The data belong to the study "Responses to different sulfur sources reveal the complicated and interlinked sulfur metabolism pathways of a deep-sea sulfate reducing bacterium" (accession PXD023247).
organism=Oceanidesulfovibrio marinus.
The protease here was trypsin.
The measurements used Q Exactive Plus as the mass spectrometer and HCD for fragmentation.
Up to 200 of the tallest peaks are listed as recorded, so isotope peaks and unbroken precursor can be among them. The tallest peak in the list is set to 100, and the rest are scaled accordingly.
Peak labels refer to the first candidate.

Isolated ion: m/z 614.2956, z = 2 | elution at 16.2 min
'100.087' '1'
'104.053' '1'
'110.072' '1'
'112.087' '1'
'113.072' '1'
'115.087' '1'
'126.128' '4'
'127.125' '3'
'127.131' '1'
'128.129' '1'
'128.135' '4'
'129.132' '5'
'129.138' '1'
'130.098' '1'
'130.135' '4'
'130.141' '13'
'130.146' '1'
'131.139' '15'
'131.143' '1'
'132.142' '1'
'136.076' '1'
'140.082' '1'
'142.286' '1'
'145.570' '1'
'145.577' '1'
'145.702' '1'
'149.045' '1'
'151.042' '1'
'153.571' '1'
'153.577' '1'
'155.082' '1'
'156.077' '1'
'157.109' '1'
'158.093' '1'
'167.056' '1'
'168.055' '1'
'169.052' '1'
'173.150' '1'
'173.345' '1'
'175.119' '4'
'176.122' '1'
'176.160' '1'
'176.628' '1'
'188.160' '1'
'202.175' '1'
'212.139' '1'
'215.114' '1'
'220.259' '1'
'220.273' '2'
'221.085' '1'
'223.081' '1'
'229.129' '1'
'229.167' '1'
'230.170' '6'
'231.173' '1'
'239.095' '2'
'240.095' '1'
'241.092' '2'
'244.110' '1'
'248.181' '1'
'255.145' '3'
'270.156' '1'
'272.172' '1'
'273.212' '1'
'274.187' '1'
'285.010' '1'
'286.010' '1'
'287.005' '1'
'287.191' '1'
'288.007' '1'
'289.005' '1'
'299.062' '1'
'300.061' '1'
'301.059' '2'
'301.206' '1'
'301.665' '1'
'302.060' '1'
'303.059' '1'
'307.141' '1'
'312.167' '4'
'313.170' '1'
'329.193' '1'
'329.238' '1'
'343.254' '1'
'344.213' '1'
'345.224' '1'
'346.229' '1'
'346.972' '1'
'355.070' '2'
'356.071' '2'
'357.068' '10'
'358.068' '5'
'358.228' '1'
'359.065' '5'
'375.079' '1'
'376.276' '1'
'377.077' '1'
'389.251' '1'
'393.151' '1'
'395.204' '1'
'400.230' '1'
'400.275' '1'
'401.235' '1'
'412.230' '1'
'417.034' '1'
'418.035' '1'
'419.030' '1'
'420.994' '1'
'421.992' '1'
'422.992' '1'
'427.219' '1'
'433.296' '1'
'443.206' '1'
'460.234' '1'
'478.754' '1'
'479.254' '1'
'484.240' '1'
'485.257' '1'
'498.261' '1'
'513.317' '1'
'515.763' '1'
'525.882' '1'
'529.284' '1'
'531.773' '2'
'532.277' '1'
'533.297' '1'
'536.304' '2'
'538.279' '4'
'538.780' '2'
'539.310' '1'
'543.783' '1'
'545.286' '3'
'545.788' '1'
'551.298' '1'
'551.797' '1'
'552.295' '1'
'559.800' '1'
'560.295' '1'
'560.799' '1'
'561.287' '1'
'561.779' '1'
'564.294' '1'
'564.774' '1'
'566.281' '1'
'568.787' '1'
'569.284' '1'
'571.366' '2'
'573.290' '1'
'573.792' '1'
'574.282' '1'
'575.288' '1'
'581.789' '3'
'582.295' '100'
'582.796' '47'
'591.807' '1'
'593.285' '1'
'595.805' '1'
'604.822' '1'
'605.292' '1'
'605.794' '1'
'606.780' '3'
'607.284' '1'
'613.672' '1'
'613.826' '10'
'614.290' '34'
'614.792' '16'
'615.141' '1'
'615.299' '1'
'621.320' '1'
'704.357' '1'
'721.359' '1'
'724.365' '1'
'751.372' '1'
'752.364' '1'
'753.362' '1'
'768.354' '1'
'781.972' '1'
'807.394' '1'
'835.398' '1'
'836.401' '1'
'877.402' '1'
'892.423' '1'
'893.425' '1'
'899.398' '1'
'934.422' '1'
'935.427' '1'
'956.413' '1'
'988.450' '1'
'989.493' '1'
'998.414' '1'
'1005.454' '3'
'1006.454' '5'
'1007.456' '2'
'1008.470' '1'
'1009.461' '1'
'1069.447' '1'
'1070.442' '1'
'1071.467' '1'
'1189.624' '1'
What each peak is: y1 (175.119), y2 (272.172), y3 (329.193), b1 (287.191), b2 (344.213), b3 (401.235), b4 (564.294), b5 (621.320), b6 (752.364), b7 (899.398), b8 (956.413), y1-H2O (157.109), y1-NH3 (158.093), y2-NH3 (255.145), y3-NH3 (312.167), y4-CH4SO (412.230), y9-CH4SO (877.402), b7-CH4SO (835.398), b8-CH4SO (892.423), a4 (536.304), a6 (724.365), precursor-CH4SO++ (582.295), precursor-H2O++ (605.292), precursor++ (614.290), immonium M (104.053), immonium R-NH3 (112.087), immonium Y (136.076), whole tag (230.170), tag reporter (126.128), tag reporter (127.125), tag reporter (127.131), tag reporter (128.129), tag reporter (128.135), tag reporter (129.132), tag reporter (129.138), tag reporter (130.135), tag reporter (130.141), tag reporter (130.146), tag reporter (131.139), tag reporter (131.143), tag reporter 13C (132.142), y1 13C (176.122), whole tag 13C (231.173), y3-NH3 13C (313.170), precursor-CH4SO++ 13C (582.796), precursor-H2O++ 13C (605.794), precursor++ 13C (614.792), b6 13C (753.362), b7-CH4SO 13C (836.401), b8-CH4SO 13C (893.425)
Ranking:
1) [TMT6plex]-GGGYGMM[Oxidation]GPR (moderate, 80%)
2) [TMT6plex]-GGGYGM[Oxidation]MGPR (very low, 10%)
Localization is not certain.
Measured neutral mass: 1226.577 Da